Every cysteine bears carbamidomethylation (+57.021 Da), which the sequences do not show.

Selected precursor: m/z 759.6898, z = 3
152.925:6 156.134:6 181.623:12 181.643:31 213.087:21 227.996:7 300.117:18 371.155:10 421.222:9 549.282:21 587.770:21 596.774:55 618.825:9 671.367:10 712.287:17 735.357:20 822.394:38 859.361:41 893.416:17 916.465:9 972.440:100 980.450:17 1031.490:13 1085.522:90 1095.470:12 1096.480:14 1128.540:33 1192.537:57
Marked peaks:
* 421.22 = y3
* 549.28 = y4
* 735.36 = y5
* 822.39 = y6
* 893.42 = y7
* 980.45 = y8
* 1095.47 = y9
* 1192.54 = y10
* 596.77 = y10++
* 712.29 = b7
* 859.36 = b8
* 972.44 = b9
* 1085.52 = b10
* 916.47 = y8-CH4SO
* 1031.49 = y9-CH4SO
* 1128.54 = y10-CH4SO
* 587.77 = y10-H2O++
* 213.09 = PD internal
* 300.12 = PDS internal
* 371.16 = PDSA internal
* 1096.48 = y9 M+1
Possible identities:
  ASSAEHEFLIPDSASWQM[+15.9949]VR - 99%
PTMs: oxidation on M18 | Chemical formula: C99H149N27O33S | Calculated monoisotopic mass: 2276.0532 Da | Explained intensity: 89% | Protein: Putative Xaa-Pro aminopeptidase FRA1 (FRA1, Q07825) | Residues: 402-421 | Organism: Saccharomyces cerevisiae | Termini: one end was not made by the enzyme | Residues whose order the peaks leave open: A1-E7, M18-R20

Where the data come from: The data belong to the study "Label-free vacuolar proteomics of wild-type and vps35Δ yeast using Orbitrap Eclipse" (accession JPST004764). The sample was prepared from Saccharomyces cerevisiae. Sample details: strain: BY4741; material: isolated vacuoles; genotype: wild type; time: stationary phase. Protein cleavage by trypsin. Fragmentation by HCD; spectra measured on Orbitrap Eclipse.